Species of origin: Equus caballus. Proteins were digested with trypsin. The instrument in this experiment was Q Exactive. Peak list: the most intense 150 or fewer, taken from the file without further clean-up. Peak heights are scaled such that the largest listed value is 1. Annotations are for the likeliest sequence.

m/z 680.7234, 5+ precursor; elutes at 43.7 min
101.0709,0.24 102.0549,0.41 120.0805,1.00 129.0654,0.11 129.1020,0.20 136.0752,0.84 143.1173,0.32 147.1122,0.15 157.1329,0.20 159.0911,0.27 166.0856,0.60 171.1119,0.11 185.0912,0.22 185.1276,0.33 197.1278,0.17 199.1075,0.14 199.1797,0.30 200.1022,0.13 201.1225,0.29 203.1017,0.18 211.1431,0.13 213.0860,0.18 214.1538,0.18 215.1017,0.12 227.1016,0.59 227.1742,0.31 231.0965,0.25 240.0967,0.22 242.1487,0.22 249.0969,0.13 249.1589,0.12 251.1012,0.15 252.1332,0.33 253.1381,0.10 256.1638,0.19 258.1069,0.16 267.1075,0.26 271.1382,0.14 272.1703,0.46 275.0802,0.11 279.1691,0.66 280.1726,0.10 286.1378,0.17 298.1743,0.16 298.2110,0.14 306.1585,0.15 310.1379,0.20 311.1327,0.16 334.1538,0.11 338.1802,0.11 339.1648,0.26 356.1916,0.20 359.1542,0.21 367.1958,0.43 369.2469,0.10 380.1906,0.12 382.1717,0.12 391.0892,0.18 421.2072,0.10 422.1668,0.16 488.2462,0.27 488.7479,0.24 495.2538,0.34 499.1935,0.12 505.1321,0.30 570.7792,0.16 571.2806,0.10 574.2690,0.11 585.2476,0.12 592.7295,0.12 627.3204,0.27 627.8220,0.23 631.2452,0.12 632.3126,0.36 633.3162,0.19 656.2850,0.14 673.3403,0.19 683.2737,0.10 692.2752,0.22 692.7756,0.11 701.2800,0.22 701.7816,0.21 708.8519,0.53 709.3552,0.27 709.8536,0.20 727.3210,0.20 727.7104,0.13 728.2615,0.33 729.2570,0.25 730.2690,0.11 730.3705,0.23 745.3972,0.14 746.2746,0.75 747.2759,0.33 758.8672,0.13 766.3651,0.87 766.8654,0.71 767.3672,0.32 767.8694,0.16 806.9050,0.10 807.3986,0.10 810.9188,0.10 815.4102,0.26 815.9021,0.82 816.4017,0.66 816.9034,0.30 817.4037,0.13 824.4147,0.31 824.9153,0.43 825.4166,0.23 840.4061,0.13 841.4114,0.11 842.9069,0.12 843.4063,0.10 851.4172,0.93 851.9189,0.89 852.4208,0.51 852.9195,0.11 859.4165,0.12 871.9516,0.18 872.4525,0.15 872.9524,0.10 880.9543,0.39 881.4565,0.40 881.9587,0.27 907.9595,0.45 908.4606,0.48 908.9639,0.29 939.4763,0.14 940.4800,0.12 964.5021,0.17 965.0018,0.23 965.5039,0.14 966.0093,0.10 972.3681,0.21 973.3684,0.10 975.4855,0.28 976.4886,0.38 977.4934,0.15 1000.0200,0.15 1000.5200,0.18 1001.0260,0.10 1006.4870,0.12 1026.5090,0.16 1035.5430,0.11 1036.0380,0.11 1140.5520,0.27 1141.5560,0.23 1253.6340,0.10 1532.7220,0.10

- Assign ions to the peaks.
  147.1122 y1 +K
367.1958 y3 +GY
495.2538 y4 +Q
632.3126 y5 +H
745.3972 y6 +I
939.4763 y7 +H[Carbamidomethyl]
1026.5090 y8 +S
1140.5520 y9 +N
570.7792 y9 2+
1253.6340 y10 +I
627.3204 y10 2+
708.8519 y11 2+ +Y
766.3651 y12 2+ +D
815.9021 y13 2+ +V
851.4172 y14 2+ +A
907.9595 y15 2+ +L
964.5021 y16 2+ +L
1000.0200 y17 2+ +A
1035.5430 y18 2+ +A
242.1487 b2 +QL
356.1916 b3 +N
631.2452 b5 +C[Carbamidomethyl]D
746.2746 b6 +D
972.3681 b8 +PE
129.1020 y1-H2O
842.9069 y14-NH3 2+
338.1802 b3-H2O
339.1648 b3-NH3
499.1935 b4-NH3
728.2615 b6-H2O
101.0709 a1
214.1538 a2
256.1638 int(AAL)
271.1382 int(QAA)
286.1378 int(AVD)
298.2110 int(ALL)
359.1542 int(TEQ)
369.2469 int(AALL)
391.0892 int(C[Carbamidomethyl]DD)
505.1321 int(NC[Carbamidomethyl]DD)
585.2476 int(PETEQ)
656.2850 int(PETEQA)
102.0549 imm(E)
136.0752 imm(Y)
571.2806 y9 2+ isotope
627.8220 y10 2+ isotope
633.3162 y5 isotope
709.3552 y11 2+ isotope
709.8536 y11 2+ 2nd isotope
747.2759 b6 isotope
766.8654 y12 2+ isotope
767.3672 y12 2+ 2nd isotope
767.8694 y12 2+ 3rd isotope
816.4017 y13 2+ isotope
816.9034 y13 2+ 2nd isotope
817.4037 y13 2+ 3rd isotope
843.4063 y14-NH3 2+ isotope
851.9189 y14 2+ isotope
852.4208 y14 2+ 2nd isotope
852.9195 y14 2+ 3rd isotope
908.4606 y15 2+ isotope
908.9639 y15 2+ 2nd isotope
940.4800 y7 isotope
965.0018 y16 2+ isotope
965.5039 y16 2+ 2nd isotope
966.0093 y16 2+ 3rd isotope
973.3684 b8 isotope
1000.5200 y17 2+ isotope
1001.0260 y17 2+ 2nd isotope
1036.0380 y18 2+ isotope
1141.5560 y9 isotope

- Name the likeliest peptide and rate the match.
    QLNC[Carbamidomethyl]DDPETEQAALLAVDYINSH[Carbamidomethyl]IHQGYK (fairly confident)

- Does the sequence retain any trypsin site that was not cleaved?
  No missed sites.